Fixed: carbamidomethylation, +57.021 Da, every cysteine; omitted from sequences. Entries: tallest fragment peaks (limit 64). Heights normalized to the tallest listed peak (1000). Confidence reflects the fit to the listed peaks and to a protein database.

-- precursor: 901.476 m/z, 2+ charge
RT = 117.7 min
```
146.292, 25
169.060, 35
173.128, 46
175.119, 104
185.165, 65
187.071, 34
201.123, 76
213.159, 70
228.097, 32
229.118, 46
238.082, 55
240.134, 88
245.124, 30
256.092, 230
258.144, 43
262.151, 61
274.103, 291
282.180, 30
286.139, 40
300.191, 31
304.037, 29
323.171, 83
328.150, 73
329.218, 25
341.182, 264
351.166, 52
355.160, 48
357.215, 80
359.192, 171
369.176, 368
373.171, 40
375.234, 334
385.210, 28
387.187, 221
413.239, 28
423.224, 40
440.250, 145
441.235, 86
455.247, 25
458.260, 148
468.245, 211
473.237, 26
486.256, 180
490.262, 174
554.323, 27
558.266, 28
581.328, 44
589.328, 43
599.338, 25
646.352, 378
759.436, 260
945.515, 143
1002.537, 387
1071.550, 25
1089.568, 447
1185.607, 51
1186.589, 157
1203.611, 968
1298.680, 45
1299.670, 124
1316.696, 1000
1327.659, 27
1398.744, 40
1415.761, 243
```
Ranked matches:
  EGSLVINSGWLGVDLSR - secure
Molecular formula: C79H128N22O26 | Monoisotopic mass: 1800.9370 Da | Share of listed intensity explained: 87% | Cleavages seen: 15 of 16 | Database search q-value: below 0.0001 | Protein: Monooxygenase (HCBAA847_2291, A0AAI8QHA4) | Location: 307-323 | Organism: Helicobacter cinaedi | Observed mass: 1800.937 Da | Stretches of unproven order: E1-G2
Ion assignments:
m/z 169.060: b2-H2O
m/z 173.128: SL-CO internal
m/z 175.119: y1
m/z 185.165: LV-CO internal
m/z 187.071: b2
m/z 201.123: SL internal
m/z 213.159: LV internal
m/z 229.118: DL internal
m/z 240.134: GSL-H2O internal
m/z 245.124: y2-NH3
m/z 256.092: b3-H2O
m/z 258.144: GSL internal
m/z 262.151: y2
m/z 274.103: b3
m/z 282.180: SLV-H2O internal
m/z 300.191: SLV internal
m/z 357.215: GSLV internal
m/z 359.192: a4
m/z 369.176: b4-H2O
m/z 375.234: y3
m/z 385.210: LGVD internal
m/z 387.187: b4
m/z 458.260: a5
m/z 468.245: b5-H2O
m/z 473.237: y4-NH3
m/z 486.256: b5
m/z 490.262: y4
m/z 581.328: b6-H2O
m/z 589.328: y5
m/z 599.338: b6
m/z 646.352: y6
m/z 759.436: y7
m/z 945.515: y8
m/z 1002.537: y9
m/z 1071.550: y10-H2O
m/z 1089.568: y10
m/z 1185.607: y11-H2O
m/z 1186.589: y11-NH3
m/z 1203.611: y11
m/z 1298.680: y12-H2O
m/z 1299.670: y12-NH3
m/z 1316.696: y12
m/z 1398.744: y13-NH3
m/z 1415.761: y13

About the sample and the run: Sample species: Helicobacter cinaedi CCUG 18818 = ATCC BAA-847. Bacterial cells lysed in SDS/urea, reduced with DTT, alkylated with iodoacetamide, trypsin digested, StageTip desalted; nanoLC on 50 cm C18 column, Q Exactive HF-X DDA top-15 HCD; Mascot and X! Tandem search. The sample: strain: ATCC BAA-847. Proteins were proteolysed with trypsin.